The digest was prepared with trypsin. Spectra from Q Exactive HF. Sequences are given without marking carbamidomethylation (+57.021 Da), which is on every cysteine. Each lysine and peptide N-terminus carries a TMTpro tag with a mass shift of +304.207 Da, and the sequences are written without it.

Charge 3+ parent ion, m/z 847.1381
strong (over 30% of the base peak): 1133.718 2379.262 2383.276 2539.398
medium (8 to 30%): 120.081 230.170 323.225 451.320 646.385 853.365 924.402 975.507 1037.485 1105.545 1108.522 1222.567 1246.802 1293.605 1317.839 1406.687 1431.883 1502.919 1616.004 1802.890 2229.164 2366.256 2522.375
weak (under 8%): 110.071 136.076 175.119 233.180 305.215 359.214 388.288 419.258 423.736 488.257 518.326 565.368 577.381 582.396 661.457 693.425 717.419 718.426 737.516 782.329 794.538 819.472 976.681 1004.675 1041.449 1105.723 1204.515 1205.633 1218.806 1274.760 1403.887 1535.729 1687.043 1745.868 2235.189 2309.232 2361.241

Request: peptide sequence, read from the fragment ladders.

With a charge of 3+, the precursor at m/z 847.1381 amounts to 2538.392 Da as a neutral molecule.

The y ladder begins at 19.018 (water plus a proton) and is read from the C-terminus:
y1 175.119: +156.101 = R
y ion 782.329: +607.210 = an unresolved gap
y ion 853.365: +71.036 = A
y ion 924.402: +71.037 = A
y ion 1037.485: +113.083 = L/I
y ion 1108.522: +71.037 = A
y ion 1222.567: +114.045 = N
y ion 1293.605: +71.038 = A
y ion 1406.687: +113.082 = L/I
y ion 1535.729: +129.042 = E
y ion 1745.868: +210.139 = a gap, perhaps L/I + P
y ion 1802.890: +57.022 = G
Difference between MH+ and the last y ion: 736.51 = K(+304.21) with the terminal +304.21

b series from the N-terminal end, starting value H+ (1.007):
b1 737.516: +736.509 = K(+304.21) with the terminal +304.21
b2 794.538: +57.022 = G
b4 1004.675: +210.137 = a gap, perhaps L/I + P
b5 1133.718: +129.043 = E
b6 1246.802: +113.084 = L/I
b7 1317.839: +71.037 = A
b8 1431.883: +114.044 = N
b9 1502.919: +71.036 = A
b10 1616.004: +113.085 = L/I
b11 1687.043: +71.039 = A

That gives KG[gap 210.137]ELANALAA[gap 607.210]R; these steps do not settle the rest. L is written for L/I.

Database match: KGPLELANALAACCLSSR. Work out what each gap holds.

PL accounts for the 210.137 gap (calc. 210.137).
C[Carbamidomethyl]C[Carbamidomethyl]LSS accounts for the 607.210 gap (calc. 607.209).
Whole peptide: calculated 2538.391 Da, measured 2538.392.

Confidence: confident
Peaks accounted for: 175.119 is y1; 305.215 is intact tag; 737.516 is b1; 782.329 is y6; 794.538 is b2; 853.365 is y7; 924.402 is y8; 976.681 is a4; 1004.675 is b4; 1037.485 is y9; 1105.723 is a5; 1108.522 is y10; 1133.718 is b5; 1218.806 is a6; 1222.567 is y11; 1246.802 is b6; 1293.605 is y12; 1317.839 is b7; 1403.887 is a8; 1406.687 is y13; 1431.883 is b8; 1502.919 is b9; 1535.729 is y14; 1616.004 is b10; 1687.043 is b11; 1745.868 is y16; 1802.890 is y17; 2539.398 is prec